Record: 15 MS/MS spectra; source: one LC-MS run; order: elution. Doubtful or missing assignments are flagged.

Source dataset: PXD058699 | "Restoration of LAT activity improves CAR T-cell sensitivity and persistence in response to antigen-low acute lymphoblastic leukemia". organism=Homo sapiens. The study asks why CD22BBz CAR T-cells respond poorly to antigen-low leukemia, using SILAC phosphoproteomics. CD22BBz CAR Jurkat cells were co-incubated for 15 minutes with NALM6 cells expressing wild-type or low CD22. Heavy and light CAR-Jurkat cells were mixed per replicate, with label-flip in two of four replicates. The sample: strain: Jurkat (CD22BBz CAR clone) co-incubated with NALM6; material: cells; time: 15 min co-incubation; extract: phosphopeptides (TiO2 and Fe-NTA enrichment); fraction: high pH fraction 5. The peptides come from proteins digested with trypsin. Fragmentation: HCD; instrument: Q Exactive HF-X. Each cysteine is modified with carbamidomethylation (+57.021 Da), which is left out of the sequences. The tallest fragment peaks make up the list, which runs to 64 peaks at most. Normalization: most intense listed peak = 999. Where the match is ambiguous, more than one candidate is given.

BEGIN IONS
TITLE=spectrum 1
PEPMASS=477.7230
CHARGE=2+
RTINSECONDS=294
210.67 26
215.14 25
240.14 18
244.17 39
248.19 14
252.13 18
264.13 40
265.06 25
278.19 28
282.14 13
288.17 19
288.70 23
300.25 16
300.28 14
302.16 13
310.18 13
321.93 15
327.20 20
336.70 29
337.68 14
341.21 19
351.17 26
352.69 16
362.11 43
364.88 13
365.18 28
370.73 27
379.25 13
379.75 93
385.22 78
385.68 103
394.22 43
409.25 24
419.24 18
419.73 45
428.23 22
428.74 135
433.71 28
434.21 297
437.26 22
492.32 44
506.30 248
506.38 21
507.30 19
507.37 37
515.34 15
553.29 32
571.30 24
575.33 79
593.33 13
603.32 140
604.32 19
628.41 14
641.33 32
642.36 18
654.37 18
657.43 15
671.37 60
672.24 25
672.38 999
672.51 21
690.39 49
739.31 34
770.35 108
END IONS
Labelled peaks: -
Suggested sequence: no confident match

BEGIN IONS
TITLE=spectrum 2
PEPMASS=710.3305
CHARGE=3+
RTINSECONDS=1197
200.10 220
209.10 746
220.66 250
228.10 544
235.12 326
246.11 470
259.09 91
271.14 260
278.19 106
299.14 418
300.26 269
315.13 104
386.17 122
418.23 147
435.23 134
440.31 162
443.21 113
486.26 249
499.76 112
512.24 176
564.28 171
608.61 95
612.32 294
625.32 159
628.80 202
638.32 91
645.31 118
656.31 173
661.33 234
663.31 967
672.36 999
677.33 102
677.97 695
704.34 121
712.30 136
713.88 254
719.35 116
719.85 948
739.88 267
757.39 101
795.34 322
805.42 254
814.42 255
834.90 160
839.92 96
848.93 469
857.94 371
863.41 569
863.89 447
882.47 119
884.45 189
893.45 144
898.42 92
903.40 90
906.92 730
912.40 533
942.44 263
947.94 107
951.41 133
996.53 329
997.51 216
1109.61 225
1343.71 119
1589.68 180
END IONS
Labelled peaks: 418.23: y(4); 996.53: y(11); 1109.61: y(12); 1343.71: y(14); 672.36: y(14)++; 834.90: y(17)++; 863.41: y(18)++; 906.92: y(19)++; 942.44: y(20)++; 246.11: b(3); 713.88: y(15)-H3PO4++; 757.39: y(16)-H3PO4++; 814.42: y(18)-H3PO4++; 857.94: y(19)-H3PO4++; 893.45: y(20)-H3PO4++; 228.10: b(3)-H2O; 299.14: b(4)-H2O; 386.17: b(5)-H2O; 704.34: precursor-H2O+++
Suggested sequence: SGTASGGST(ph)PHLGGPGPGRPSSK, probability 0.95
PTMs: phosphorylation on T9 | Matched intensity: 36% | Bonds covered: 8 of 22 | Residues whose order the peaks leave open: S1-T3, G7-T9, P10-H11, G13-R19, P20-K23

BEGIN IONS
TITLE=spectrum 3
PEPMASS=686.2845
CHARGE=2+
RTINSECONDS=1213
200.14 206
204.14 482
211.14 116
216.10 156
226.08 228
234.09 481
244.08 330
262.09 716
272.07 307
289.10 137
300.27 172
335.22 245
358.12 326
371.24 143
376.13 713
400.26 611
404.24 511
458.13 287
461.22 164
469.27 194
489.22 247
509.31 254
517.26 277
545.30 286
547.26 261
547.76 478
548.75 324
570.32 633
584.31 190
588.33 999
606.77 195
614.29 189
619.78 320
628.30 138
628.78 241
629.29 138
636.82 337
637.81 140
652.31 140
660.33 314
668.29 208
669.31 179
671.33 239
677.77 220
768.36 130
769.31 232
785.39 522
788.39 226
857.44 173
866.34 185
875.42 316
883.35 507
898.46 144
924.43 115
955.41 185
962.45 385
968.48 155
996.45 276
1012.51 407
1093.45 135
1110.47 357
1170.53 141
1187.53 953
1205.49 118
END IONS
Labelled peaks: 204.14: y(2); 400.26: y(4); 769.31: y(7); 883.35: y(8); 996.45: y(9); 1110.47: y(10); 262.09: b(2); 376.13: b(3); 489.22: b(4); 469.27: y(5)-H3PO4; 584.31: y(6)-H3PO4; 671.33: y(7)-H3PO4; 785.39: y(8)-H3PO4; 866.34: y(8)-NH3; 898.46: y(9)-H3PO4; 1012.51: y(10)-H3PO4; 1093.45: y(10)-NH3; 244.08: b(2)-H2O; 358.12: b(3)-H2O; 234.09: a(2); 461.22: a(4); 677.77: precursor-NH3++
Suggested sequence: CTNINSDS(ph)PVGK, probability 0.98
PTMs: phosphorylation on S8 | Matched intensity: 40% | Bonds covered: 6 of 11 | Residues whose order the peaks leave open: C1-T2, S6-S8, P9-V10, G11-K12

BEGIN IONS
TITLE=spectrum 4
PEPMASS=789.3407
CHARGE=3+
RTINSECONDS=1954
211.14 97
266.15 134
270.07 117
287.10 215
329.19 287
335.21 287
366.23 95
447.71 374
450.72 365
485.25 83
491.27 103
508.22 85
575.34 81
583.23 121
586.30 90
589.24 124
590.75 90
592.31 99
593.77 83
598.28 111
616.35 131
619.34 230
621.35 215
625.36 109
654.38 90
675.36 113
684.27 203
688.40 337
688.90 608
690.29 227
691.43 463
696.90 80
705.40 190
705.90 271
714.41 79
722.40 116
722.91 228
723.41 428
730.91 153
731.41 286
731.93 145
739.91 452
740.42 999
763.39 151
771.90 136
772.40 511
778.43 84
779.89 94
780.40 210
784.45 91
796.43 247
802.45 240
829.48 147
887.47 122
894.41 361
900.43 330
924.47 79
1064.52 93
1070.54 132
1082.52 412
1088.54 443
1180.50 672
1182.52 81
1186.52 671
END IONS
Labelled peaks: -
Suggested sequence: none found

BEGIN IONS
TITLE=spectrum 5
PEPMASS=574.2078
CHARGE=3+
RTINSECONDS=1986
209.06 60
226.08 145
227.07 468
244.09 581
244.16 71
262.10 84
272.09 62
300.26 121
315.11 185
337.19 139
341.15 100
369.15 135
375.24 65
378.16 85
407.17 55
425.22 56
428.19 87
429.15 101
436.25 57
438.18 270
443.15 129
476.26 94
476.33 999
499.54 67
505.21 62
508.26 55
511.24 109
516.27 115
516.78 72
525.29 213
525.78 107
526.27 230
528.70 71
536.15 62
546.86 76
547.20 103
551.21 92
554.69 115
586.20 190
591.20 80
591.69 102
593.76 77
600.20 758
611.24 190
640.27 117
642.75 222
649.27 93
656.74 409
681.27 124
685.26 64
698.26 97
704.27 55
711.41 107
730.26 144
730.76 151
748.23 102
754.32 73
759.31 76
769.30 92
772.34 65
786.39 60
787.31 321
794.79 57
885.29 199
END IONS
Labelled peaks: 262.10: y(2); 369.15: b(4); 536.15: b(5); 748.23: b(7); 885.29: b(8); 443.15: b(8)++; 600.20: b(11)++; 656.74: b(12)++; 730.26: b(13)++; 794.79: b(14)++; 244.09: y(2)-H2O; 438.18: b(5)-H3PO4; 787.31: b(8)-H3PO4; 551.21: b(11)-H3PO4++; 591.20: b(11)-H2O++; 681.27: b(13)-H3PO4++; 341.15: a(4); 315.11: PGC internal; 407.17: DHPG internal; 428.19: PGCL internal; 704.27: PGCLM(ox)E internal; 730.76: b(13)++ 13C
Suggested sequence: GSSHS(ph)PDHPGCLM(ox)EN, probability 0.90
PTMs: phosphorylation on S5 and oxidation on M13 | Matched intensity: 43% | Bonds covered: 8 of 14 | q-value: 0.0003 | Residues whose order the peaks leave open: G1-H4, P6-D7, P9-C11

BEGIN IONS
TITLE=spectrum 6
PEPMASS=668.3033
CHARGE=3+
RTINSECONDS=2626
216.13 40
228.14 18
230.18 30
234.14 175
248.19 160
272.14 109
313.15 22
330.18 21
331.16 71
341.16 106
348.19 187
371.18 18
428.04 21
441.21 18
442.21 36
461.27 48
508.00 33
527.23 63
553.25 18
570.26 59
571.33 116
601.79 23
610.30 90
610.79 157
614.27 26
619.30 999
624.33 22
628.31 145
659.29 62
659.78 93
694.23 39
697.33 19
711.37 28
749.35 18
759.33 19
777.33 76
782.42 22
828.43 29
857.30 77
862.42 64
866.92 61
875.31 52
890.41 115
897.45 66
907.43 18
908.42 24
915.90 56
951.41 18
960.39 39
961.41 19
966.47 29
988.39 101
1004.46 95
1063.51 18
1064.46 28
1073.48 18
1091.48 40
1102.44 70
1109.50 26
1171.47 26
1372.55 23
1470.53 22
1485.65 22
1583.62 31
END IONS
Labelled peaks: -
Suggested sequence: not identified

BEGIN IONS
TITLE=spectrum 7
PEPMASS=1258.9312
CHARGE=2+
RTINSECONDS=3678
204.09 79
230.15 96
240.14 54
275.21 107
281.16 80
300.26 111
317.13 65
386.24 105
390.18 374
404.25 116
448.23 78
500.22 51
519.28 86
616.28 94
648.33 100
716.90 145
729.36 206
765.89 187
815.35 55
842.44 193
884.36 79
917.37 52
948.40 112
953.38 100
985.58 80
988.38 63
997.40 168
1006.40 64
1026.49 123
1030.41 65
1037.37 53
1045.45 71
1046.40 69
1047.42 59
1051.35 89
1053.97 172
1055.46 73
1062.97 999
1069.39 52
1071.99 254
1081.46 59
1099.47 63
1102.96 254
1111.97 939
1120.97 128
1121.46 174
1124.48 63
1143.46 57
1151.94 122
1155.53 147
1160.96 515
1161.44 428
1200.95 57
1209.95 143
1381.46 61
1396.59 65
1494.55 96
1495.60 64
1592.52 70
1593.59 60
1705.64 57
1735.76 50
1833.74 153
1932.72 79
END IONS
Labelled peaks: -
Suggested sequence: none found

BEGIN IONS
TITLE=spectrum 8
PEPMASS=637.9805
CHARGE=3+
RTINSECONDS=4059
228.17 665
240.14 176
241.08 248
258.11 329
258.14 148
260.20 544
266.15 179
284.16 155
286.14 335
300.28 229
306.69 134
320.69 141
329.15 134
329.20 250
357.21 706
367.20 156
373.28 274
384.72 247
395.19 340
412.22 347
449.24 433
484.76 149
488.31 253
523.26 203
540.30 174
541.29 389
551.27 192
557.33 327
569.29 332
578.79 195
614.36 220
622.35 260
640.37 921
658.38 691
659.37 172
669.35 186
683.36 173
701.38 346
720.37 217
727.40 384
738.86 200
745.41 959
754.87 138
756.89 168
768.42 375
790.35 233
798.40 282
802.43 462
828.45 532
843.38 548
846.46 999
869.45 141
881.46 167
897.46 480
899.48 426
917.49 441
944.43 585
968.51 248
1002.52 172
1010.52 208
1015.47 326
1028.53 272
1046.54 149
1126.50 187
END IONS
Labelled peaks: 260.20: y(2); 373.28: y(3); 488.31: y(4); 843.38: y(7); 944.43: y(8); 1015.47: y(9); 228.17: b(2); 357.21: b(3); 541.29: b(5); 640.37: b(6); 320.69: b(6)++; 768.42: b(7); 384.72: b(7)++; 897.46: b(8); 449.24: b(8)++; 968.51: b(9); 484.76: b(9)++; 578.79: b(11)++; 557.33: y(5)-H3PO4; 658.38: y(6)-H3PO4; 745.41: y(7)-H3PO4; 846.46: y(8)-H3PO4; 917.49: y(9)-H3PO4; 1046.54: y(10)-H3PO4; 1126.50: y(10)-H2O; 622.35: b(6)-H2O; 258.11: QE internal; 266.15: PSV-H2O internal; 284.16: PSV internal; 412.22: PSVQ internal
Suggested sequence: VKEPSVQEATSTS(ph)DILK, probability 0.85; or VKEPSVQEATST(ph)SDILK, probability 0.10
Localization is not certain.
PTMs: phosphorylation on S13 | Matched intensity: 61% | Bonds covered: 12 of 16 | Residues whose order the peaks leave open: V1-K2, P4-S5, T12-S13, L16-K17

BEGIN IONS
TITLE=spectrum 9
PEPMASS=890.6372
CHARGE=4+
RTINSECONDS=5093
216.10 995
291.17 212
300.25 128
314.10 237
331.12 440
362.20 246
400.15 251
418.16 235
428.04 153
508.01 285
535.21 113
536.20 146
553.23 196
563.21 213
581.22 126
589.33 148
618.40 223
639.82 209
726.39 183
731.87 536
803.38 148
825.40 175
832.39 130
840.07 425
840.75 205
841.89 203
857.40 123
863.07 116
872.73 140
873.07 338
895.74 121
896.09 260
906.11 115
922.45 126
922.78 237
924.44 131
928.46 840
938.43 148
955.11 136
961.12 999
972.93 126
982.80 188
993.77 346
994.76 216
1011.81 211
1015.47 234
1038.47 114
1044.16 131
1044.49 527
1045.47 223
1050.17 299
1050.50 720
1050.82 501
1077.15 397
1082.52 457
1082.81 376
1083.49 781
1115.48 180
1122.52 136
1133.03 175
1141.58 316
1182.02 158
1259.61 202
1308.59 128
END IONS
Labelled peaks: 291.17: y(3); 362.20: y(4); 589.33: y(6); 726.39: y(7); 1141.58: y(11); 639.82: y(12)++; 731.87: y(14)++; 972.93: y(18)++; 1182.02: y(22)++; 1308.59: y(24)++; 872.73: y(24)+++; 993.77: y(27)+++; 1077.15: y(29)+++; 1115.48: y(30)+++; 216.10: b(2); 331.12: b(3); 418.16: b(4); 581.22: b(5); 1133.03: y(22)-H3PO4++; 1259.61: y(24)-H3PO4++; 314.10: b(3)-NH3; 400.15: b(4)-H2O; 563.21: b(5)-H2O; 553.23: a(5); 873.07: y(24)+++ 13C
Suggested sequence: SQDSYPVS(ph)PRPFSSPSMS(ph)PSHGMNIHNLASGK, probability 0.50; or SQDSYPVS(ph)PRPFSS(ph)PSMSPSHGMNIHNLASGK, probability 0.15; or SQDSYPVS(ph)PRPFSSPS(ph)MSPSHGMNIHNLASGK, probability 0.10; or SQDSYPVS(ph)PRPFS(ph)SPSMSPSHGMNIHNLASGK, probability 0.05; or none of these, probability 0.20
Localization is not certain.

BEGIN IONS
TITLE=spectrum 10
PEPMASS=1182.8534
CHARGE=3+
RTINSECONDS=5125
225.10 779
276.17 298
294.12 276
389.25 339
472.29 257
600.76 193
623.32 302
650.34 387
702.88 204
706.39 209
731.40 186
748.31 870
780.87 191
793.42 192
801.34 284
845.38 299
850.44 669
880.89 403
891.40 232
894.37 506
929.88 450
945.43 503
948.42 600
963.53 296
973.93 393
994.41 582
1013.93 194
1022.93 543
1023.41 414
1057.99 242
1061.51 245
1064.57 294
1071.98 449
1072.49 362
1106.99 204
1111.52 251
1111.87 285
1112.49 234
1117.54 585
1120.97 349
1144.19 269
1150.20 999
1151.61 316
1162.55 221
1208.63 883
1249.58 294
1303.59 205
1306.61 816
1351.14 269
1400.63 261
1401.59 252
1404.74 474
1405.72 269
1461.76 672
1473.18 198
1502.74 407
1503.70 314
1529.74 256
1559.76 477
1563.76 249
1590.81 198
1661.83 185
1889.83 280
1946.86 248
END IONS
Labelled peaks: 276.17: y(2); 389.25: y(3); 891.40: y(7); 948.42: y(8); 1061.51: y(9); 1162.55: y(10); 1249.58: y(11); 1306.61: y(12); 1502.74: y(14); 1559.76: y(15); 225.10: b(2); 748.31: b(6); 845.38: b(7); 1401.59: b(13); 801.34: b(15)++; 894.37: b(17)++; 929.88: b(18)++; 994.41: b(19)++; 1022.93: b(20)++; 1120.97: b(22)++; 472.29: y(4)-H3PO4; 706.39: y(6)-H3PO4; 793.42: y(7)-H3PO4; 850.44: y(8)-H3PO4; 963.53: y(9)-H3PO4; 1064.57: y(10)-H3PO4; 1151.61: y(11)-H3PO4; 1208.63: y(12)-H3PO4; 1404.74: y(14)-H3PO4; 702.88: y(14)-H3PO4++; 1461.76: y(15)-H3PO4; 731.40: y(15)-H3PO4++; 1590.81: y(16)-H3PO4; 1661.83: y(17)-H3PO4; 1351.14: y(28)-H3PO4++; 294.12: b(3)-H3PO4; 650.34: b(6)-H3PO4; 1303.59: b(13)-H3PO4; 1503.70: b(15)-H3PO4; 780.87: b(16)-H3PO4++; 880.89: b(18)-H3PO4++; 1889.83: b(19)-H3PO4; 945.43: b(19)-H3PO4++; 1946.86: b(20)-H3PO4; 973.93: b(20)-H3PO4++; 1013.93: b(20)-H2O++; 1071.98: b(22)-H3PO4++; 1150.20: precursor-H3PO4+++
Suggested sequence: SHS(ph)LSRPGPTEGDAEGEAEGPVGSTLGSYAT(ph)LTR, probability 0.65; or SHSLSRPGPT(ph)EGDAEGEAEGPVGSTLGSYAT(ph)LTR, probability 0.15; or SHSLS(ph)RPGPTEGDAEGEAEGPVGSTLGSYAT(ph)LTR, probability 0.10; or SHS(ph)LSRPGPTEGDAEGEAEGPVGSTLGSYATLT(ph)R, probability 0.05
Localization is not certain.

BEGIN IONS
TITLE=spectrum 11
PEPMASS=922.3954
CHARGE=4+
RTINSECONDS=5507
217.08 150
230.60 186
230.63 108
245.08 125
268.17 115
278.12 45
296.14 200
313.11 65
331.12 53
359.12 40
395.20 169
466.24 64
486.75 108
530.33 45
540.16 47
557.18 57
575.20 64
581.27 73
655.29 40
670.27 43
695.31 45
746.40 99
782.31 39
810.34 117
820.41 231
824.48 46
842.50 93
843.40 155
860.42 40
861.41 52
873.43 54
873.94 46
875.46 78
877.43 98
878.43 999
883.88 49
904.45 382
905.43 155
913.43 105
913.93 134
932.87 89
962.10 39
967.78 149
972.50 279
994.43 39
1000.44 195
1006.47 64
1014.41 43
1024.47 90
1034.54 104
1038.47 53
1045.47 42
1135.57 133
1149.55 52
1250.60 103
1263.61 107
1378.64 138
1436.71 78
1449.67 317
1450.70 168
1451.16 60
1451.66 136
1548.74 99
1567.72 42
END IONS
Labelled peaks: 530.33: y(4); 746.40: y(6); 875.46: y(7); 972.50: y(8); 486.75: y(8)++; 1135.57: y(9); 1250.60: y(10); 1436.71: y(12); 1567.72: y(13); 1045.47: y(17)++; 1000.44: y(25)+++; 245.08: b(2); 359.12: b(3); 575.20: b(5); 1451.16: y(25)-H3PO4++; 557.18: b(5)-H2O; 670.27: b(6)-H2O; 217.08: a(2); 331.12: a(3); 1451.66: y(25)-H3PO4++ 13C
Suggested sequence: DENDTIPSVDTSRS(ph)PCHQMSVDYPESEEILR, probability 0.50; or DENDTIPS(ph)VDTSRSPCHQMSVDYPESEEILR, probability 0.20; or DENDTIPSVDTS(ph)RSPCHQMSVDYPESEEILR, probability 0.10; or DENDTIPSVDT(ph)SRSPCHQMSVDYPESEEILR, probability 0.05
Localization is not certain.

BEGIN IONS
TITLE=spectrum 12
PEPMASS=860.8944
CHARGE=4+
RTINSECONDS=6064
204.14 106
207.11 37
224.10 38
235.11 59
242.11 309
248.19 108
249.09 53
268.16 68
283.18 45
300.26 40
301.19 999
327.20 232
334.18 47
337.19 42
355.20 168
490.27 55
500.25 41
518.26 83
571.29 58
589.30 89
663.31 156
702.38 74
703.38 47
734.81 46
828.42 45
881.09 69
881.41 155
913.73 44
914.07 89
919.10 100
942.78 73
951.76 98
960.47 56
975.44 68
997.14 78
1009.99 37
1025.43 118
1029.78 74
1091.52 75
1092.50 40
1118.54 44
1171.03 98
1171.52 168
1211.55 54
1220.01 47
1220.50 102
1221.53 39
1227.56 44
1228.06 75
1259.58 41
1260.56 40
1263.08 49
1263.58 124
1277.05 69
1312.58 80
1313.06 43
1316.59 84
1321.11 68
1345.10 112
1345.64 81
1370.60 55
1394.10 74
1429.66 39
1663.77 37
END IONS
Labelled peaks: 204.14: y(2); 301.19: y(3); 960.47: y(9); 663.31: y(12)++; 913.73: y(23)+++; 242.11: b(3); 355.20: b(4); 518.26: b(5); 589.30: b(6); 702.38: b(7); 283.18: y(3)-H2O; 1321.11: y(23)-H3PO4++; 224.10: b(3)-H2O; 337.19: b(4)-H2O; 500.25: b(5)-H2O; 571.29: b(6)-H2O; 327.20: a(4); 490.27: a(5); 207.11: YA-CO internal; 235.11: YA internal; 268.16: PGL internal; 334.18: GLY internal; 914.07: y(23)+++ 13C
Suggested sequence: SPGLYAIGYEECIERPLS(ph)PHMEQSSLDPGK, probability 0.85; or none of these, probability 0.15
PTMs: phosphorylation on S18 | Matched intensity: 50% | Bonds covered: 9 of 29 | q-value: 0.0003 | Residues whose order the peaks leave open: S1-G3, G8-S18, P19-M21, E22-D27, G29-K30

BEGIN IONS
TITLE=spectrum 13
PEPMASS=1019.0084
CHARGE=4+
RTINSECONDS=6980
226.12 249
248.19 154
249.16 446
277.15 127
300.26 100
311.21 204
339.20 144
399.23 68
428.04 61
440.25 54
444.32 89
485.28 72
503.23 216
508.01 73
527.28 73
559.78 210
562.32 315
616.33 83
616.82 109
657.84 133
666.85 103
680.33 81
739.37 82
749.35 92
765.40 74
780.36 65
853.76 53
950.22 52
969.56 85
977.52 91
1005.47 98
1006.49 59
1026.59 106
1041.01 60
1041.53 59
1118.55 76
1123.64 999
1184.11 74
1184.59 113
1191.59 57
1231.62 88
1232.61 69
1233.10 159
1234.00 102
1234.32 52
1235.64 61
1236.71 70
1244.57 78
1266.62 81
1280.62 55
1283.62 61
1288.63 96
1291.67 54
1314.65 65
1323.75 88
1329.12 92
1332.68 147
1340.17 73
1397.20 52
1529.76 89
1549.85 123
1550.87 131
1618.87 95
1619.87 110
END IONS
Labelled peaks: 444.32: y(4); 969.56: y(9); 485.28: y(9)++; 1026.59: y(10); 1123.64: y(11); 562.32: y(11)++; 1323.75: y(13); 1549.85: y(15); 1233.10: y(23)++; 1283.62: y(24)++; 1340.17: y(25)++; 1529.76: y(28)++; 277.15: b(2); 1618.87: y(16)-H3PO4; 1118.55: y(21)-NH3++; 1184.11: y(23)-H3PO4++; 249.16: a(2); 226.12: PGA internal; 339.20: LPGA internal; 399.23: ITSP internal; 440.25: PGAIT internal; 527.28: PGAITS internal; 1619.87: y(16)-H3PO4 13C
Suggested sequence: YLPGAITSPDEHILTPDSSFSKS(ph)PESLPGPALEDIAIK, probability 0.55; or YLPGAITSPDEHILTPDSS(ph)FSKSPESLPGPALEDIAIK, probability 0.10; or YLPGAITSPDEHILTPDS(ph)SFSKSPESLPGPALEDIAIK, probability 0.10; or YLPGAITSPDEHILTPDSSFS(ph)KSPESLPGPALEDIAIK, probability 0.10
Localization is not certain.

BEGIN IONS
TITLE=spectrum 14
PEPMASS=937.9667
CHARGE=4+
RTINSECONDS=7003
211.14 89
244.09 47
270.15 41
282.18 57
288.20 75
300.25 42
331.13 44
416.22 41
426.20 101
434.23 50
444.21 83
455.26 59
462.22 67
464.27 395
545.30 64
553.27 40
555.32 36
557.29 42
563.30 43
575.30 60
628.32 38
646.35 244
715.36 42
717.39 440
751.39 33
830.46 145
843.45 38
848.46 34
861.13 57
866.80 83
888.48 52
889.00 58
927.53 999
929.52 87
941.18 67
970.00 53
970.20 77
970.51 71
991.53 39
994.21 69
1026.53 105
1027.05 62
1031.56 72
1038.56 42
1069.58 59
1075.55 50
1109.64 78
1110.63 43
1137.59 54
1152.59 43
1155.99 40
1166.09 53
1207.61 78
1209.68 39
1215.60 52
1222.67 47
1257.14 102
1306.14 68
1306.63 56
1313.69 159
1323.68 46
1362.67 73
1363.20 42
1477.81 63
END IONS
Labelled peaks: 288.20: y(2); 545.30: y(4); 717.39: y(6); 830.46: y(7); 927.53: y(8); 464.27: y(8)++; 1207.61: y(10); 1306.63: y(23)++; 462.22: b(5); 575.30: b(6); 646.35: b(7); 1137.59: b(12); 1323.68: b(14); 1038.56: b(21)++; 455.26: y(8)-H2O++; 1109.64: y(10)-H3PO4; 555.32: y(10)-H3PO4++; 244.09: b(3)-H2O; 331.13: b(4)-H2O; 444.21: b(5)-H2O; 557.29: b(6)-H2O; 628.32: b(7)-H2O; 715.36: b(8)-H2O; 1166.09: b(24)-H3PO4++; 1306.14: b(26)-H3PO4++; 1362.67: b(27)-H3PO4++; 434.23: a(5); 211.14: LP internal; 282.18: PIA internal
Suggested sequence: SSSSLLASPGHISVKEPTPSIAS(ph)DIS(ph)LPIATQELR, probability 0.40; or SSSSLLASPGHISVKEPT(ph)PSIASDIS(ph)LPIATQELR, probability 0.30; or SSSSLLASPGHISVKEPTPS(ph)IASDIS(ph)LPIATQELR, probability 0.10; or none of these, probability 0.20
Localization is not certain.

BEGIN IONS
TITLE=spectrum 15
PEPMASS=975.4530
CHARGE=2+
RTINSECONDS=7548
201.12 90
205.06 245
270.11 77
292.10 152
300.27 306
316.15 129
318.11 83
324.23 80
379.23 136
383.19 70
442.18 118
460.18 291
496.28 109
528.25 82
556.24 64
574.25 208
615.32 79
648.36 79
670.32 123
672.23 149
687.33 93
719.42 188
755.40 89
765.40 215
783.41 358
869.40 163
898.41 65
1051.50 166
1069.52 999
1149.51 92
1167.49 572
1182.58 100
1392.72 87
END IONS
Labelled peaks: 672.23: y(7); 1167.49: y(12); 205.06: b(2); 292.10: b(3); 460.18: b(5); 670.32: b(7); 783.41: b(8); 1392.72: b(15); 201.12: y(2)-H3PO4; 316.15: y(3)-H3PO4; 574.25: y(7)-H3PO4; 687.33: y(8)-H3PO4; 1069.52: y(12)-H3PO4; 442.18: b(5)-H2O; 765.40: b(8)-H2O; 270.11: PGD internal; 324.23: PLL internal; 379.23: PAPL internal; 496.28: PGDLL internal
Suggested sequence: M(ox)GSPAPLLPGDLLGGGSDS(ph)I, probability 0.65; or M(ox)GSPAPLLPGDLLGGGS(ph)DSI, probability 0.35
Localization is not certain.